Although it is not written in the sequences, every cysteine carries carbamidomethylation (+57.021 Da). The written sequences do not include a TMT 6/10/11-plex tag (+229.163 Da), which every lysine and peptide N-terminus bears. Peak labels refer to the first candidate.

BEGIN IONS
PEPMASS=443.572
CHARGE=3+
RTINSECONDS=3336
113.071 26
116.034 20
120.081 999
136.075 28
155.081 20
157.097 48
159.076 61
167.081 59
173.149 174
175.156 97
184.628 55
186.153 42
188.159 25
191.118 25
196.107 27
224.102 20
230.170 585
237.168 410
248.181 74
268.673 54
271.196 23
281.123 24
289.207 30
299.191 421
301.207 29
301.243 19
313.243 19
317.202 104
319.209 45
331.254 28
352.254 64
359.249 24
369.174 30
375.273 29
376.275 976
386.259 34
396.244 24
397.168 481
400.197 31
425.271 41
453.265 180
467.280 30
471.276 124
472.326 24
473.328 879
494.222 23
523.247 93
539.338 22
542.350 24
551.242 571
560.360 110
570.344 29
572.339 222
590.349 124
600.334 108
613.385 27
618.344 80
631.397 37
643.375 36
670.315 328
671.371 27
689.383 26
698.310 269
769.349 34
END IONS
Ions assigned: 376.28 [y1] | 473.33 [y2] | 237.17 [y2^2] | 560.36 [y3] | 631.40 [y4] | 397.17 [b1] | 494.22 [b2] | 551.24 [b3] | 698.31 [b4] | 769.35 [b5] | 359.25 [y1-NH3] | 542.35 [y3-H2O] | 613.39 [y4-H2O] | 396.24 [b2-H3PO4] | 453.27 [b3-H3PO4] | 600.33 [b4-H3PO4] | 671.37 [b5-H3PO4] | 369.17 [a1] | 523.25 [a3] | 670.32 [a4] | 155.08 [internal PG] | 159.08 [internal AS] | 120.08 [immonium F] | 230.17 [tag ion]
Best hit: S(ph)PGFASPK [0.99]
Mods: phosphorylation on S1
Formula: C52[13C]8H96N11[15N]2O18P
Calculated mass: 1327.6943 Da
Share of listed intensity explained: 72%
Backbone bonds with an ion: 7 of 7
Organism: Homo sapiens

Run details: The sample originates from Homo sapiens. Sample details: strain: HuCCT1; material: biliary tract cancer cells; extract: IMAC phosphopeptide enrichment. Protein digestion was performed with trypsin. Tandem mass spectra were obtained on Q Exactive.